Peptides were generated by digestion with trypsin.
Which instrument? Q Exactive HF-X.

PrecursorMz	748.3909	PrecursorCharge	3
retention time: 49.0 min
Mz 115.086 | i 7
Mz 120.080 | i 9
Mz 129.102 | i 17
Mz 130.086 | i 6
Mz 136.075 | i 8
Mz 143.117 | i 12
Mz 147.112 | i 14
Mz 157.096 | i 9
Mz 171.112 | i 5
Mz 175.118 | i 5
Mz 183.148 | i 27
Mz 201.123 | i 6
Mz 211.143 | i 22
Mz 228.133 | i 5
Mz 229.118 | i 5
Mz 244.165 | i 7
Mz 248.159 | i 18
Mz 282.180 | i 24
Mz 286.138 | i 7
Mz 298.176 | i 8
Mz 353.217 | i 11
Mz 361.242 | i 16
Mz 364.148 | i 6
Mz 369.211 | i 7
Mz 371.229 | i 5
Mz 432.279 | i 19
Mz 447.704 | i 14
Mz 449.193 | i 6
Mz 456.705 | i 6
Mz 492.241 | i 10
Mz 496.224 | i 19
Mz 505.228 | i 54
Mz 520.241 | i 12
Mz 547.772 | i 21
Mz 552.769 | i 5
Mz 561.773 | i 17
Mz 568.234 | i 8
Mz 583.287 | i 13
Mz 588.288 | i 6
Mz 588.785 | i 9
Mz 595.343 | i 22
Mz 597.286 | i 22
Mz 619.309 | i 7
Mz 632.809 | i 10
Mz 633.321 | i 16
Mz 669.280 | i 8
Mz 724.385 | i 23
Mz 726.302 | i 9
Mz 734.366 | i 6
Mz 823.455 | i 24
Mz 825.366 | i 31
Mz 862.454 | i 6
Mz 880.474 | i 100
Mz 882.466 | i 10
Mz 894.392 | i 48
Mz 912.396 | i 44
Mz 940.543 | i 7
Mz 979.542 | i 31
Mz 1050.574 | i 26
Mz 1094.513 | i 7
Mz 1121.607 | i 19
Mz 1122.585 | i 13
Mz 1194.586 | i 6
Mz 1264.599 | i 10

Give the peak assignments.
129.10 = y1-H2O; 130.09 = y1-NH3; 136.08 = imm(Y); 143.12 = internal AV-CO; 147.11 = y1; 157.10 = internal GV; 171.11 = internal AV; 183.15 = internal PL-CO; 201.12 = b2; 211.14 = internal PL; 228.13 = internal AVG; 229.12 = internal VE; 248.16 = y2; 282.18 = internal PLA; 286.14 = internal GVE; 298.18 = y5++; 353.22 = internal PLAA; 361.24 = y3; 364.15 = internal EYA; 369.21 = internal SPLA; 432.28 = y4; 447.70 = b9-H2O++; 456.71 = b9++; 496.22 = b10-H2O++; 505.23 = b10++; 552.77 = b11-H2O++; 561.77 = b11++; 568.23 = b5; 588.29 = b12-H2O++; 595.34 = y5; 597.29 = b12++; 632.81 = b13++; 669.28 = b6; 724.39 = y6; 726.30 = b7; 823.46 = y7; 825.37 = b8; 862.45 = y8-H2O; 880.47 = y8; 894.39 = b9-H2O; 912.40 = b9; 979.54 = y9; 1050.57 = y10; 1121.61 = y11; 1264.60 = b13

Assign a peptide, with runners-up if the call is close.
LSDHDTGVSPLAAVGVEYALTK, probability 99%